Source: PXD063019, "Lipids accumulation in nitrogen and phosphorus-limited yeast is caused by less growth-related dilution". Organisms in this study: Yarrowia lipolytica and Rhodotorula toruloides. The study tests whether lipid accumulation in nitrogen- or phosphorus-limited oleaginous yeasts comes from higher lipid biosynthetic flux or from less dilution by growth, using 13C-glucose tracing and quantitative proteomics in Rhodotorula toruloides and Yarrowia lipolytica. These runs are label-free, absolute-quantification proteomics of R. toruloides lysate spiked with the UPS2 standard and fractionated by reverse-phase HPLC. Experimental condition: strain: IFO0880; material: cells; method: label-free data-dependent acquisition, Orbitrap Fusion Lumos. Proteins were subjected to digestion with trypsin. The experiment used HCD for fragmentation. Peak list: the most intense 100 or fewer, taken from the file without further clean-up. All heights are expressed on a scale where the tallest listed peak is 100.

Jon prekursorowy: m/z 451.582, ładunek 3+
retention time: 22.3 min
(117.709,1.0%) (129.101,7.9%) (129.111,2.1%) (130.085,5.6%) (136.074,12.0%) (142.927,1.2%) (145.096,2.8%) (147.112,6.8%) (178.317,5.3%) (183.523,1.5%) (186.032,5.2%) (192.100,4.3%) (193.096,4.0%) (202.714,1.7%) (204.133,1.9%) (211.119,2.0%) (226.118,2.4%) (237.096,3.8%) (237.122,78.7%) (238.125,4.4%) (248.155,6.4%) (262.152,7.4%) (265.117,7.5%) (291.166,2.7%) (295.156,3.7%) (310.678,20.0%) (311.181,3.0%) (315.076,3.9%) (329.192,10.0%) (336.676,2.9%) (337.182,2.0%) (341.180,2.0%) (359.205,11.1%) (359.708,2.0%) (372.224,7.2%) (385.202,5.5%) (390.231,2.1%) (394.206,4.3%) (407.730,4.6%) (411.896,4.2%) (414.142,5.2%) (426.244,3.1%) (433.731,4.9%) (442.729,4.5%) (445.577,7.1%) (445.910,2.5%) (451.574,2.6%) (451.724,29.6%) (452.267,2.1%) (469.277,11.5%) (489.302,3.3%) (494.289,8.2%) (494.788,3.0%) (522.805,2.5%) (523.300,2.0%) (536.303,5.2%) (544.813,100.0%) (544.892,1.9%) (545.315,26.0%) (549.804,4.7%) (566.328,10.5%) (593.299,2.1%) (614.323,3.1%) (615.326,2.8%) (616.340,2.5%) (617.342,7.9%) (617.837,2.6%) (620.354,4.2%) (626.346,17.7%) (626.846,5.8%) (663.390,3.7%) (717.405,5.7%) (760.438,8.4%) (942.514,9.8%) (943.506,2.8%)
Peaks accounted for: y1-H2O (129.101), y1-NH3 (130.085), imm. Y (136.074), y1 (147.112), int. PQ (226.118), a2 (237.122), a2 M+1 (238.125), b2 (265.117), int. TAR-H2O (311.181), int. TAR (329.192), b6-H2O^2+ (336.676), b6-H2O^2+ M+1 (337.182), y3 (372.224), b7-H2O^2+ (385.202), b7^2+ (394.206), int. TARP (426.244), b8-H2O^2+ (433.731), b8^2+ (442.729), precursor-H2O^3+ (445.577), precursor-H2O^3+ M+1 (445.910), y4 (469.277), y9^2+ (494.289), y9^2+ M+1 (494.788), y10-NH3^2+ (536.303), y10^2+ (544.813), y10^2+ M+1 (545.315), y5 (566.328), b5 (593.299), y11-H2O^2+ (617.342), y11^2+ (626.346), y11^2+ M+1 (626.846), y6 (663.390), y7 (760.438)
ID: TYTARPPPPPQK
Assignment confidence: confident, 99%
Alternative assignments: none found
Molecular formula: C62H97N17O17
Theoretical neutral mass: 1351.7248 Da
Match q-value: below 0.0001
Source protein: BY PROTMAP: gi|647398626|emb|CDR42699.1| RHTO0S07e03092g1_1 [Rhodosporidium toruloides] (FGENESH: predicted gene_7.73, A0A0K3CGW7)
Location: 329-340
Precursor neutral mass: 1351.724 Da
Peptide ends: one end was not made by the enzyme